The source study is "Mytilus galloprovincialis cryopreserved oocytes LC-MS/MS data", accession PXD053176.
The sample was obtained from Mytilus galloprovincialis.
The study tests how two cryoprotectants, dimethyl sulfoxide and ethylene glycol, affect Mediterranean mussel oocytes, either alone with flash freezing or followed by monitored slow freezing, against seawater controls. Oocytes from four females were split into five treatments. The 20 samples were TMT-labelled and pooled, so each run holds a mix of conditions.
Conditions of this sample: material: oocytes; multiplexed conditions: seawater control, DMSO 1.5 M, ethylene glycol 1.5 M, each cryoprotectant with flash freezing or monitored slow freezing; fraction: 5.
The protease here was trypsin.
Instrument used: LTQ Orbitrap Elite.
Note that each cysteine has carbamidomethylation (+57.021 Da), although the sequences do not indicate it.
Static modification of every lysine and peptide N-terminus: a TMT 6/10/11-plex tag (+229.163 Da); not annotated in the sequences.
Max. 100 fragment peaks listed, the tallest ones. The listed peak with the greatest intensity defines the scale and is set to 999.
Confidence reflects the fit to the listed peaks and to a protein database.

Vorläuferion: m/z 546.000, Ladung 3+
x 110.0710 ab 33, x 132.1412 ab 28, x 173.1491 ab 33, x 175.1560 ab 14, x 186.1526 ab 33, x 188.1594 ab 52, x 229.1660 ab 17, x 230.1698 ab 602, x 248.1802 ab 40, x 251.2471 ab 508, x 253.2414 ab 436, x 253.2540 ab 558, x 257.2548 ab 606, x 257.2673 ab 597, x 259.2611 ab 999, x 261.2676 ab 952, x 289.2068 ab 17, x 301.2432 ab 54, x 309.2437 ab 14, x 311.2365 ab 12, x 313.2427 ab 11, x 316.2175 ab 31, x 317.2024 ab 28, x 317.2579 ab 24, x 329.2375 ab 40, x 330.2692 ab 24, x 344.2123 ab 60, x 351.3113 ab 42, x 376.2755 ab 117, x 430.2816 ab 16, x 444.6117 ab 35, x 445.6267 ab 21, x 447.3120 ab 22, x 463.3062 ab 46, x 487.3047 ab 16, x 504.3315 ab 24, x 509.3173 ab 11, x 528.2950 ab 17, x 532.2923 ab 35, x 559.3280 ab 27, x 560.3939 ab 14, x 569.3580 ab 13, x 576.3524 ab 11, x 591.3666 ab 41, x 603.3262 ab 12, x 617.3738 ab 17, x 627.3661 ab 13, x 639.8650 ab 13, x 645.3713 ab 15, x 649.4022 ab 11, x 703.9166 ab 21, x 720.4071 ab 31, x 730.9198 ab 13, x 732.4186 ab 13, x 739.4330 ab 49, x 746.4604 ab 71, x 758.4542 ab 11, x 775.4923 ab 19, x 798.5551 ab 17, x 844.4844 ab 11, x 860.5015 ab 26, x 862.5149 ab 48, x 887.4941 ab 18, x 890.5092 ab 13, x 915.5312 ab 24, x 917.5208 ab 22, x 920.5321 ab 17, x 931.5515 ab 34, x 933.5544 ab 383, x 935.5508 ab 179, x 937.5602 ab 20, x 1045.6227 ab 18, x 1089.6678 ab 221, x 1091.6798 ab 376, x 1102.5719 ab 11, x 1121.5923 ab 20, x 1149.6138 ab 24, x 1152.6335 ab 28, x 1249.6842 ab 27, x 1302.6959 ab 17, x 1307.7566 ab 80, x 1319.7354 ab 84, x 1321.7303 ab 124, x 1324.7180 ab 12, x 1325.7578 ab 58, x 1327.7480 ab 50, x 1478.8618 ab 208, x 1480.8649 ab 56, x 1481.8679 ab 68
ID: VTEKESQK (confidence 90%)
PTMs: only the fixed ones
Elemental formula: C63[13C]12H129N14[15N]3O22
Share of listed intensity explained: 12%
Bonds covered: 7 of 7
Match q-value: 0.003
Observed mass: 1634.978 Da
Fragment ions:
376.28 → y1
504.33 → y2
591.37 → y3
720.41 → y4
1307.76 → y7
329.24 → b1
430.28 → b2
559.33 → b3
1045.62 → b5
487.30 → y2-NH3
645.37 → y7-H2O(2+)
301.24 → a1
230.17 → whole tag